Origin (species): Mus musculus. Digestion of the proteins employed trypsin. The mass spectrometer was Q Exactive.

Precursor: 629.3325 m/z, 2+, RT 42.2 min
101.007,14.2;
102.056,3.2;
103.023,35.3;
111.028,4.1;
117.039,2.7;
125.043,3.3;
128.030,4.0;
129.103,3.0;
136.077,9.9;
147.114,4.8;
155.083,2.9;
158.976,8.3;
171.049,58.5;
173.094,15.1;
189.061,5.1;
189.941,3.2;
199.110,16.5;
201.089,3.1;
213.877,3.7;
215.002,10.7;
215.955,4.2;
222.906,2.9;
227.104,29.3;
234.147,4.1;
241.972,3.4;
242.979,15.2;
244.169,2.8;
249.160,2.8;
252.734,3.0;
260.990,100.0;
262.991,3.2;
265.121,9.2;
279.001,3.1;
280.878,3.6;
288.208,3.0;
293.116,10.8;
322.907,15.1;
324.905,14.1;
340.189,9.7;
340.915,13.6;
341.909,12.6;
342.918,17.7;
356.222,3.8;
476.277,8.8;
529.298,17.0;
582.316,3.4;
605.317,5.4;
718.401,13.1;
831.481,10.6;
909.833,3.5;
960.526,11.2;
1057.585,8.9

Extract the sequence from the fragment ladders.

The precursor, m/z 629.3325 with charge state 2+, has neutral mass 1256.650 Da.

Start at 19.018 (water plus a proton) and follow the y series from the C-terminus:
y1 147.114: +128.096 = K
y2 234.147: +87.033 = S
y4 476.277: +242.130 = possibly E + L/I, or K + N
y5 605.317: +129.040 = E
y6 718.401: +113.084 = L/I
y7 831.481: +113.080 = L/I
y8 960.526: +129.045 = E
y9 1057.585: +97.059 = P
The last y ion falls 200.07 short of MH+, which corresponds to possibly A + E

The steps fix <200.07>PELLE<242.130>SK, where a mass stands for residues that they leave open. L is written for L/I.

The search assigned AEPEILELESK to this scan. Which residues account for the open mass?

Gap 200.07 -> AE (200.080)
Gap 242.130 -> LE (242.127)
Calculated mass 1256.650 Da; observed 1256.650 Da.

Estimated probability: 0.99
Explained peaks: 102.056 = imm E, 129.103 = y1-H2O, 147.114 = y1, 173.094 = a2, 201.089 = b2, 234.147 = y2, 476.277 = y4, 529.298 = y9(2+), 605.317 = y5, 718.401 = y6, 831.481 = y7, 960.526 = y8, 1057.585 = y9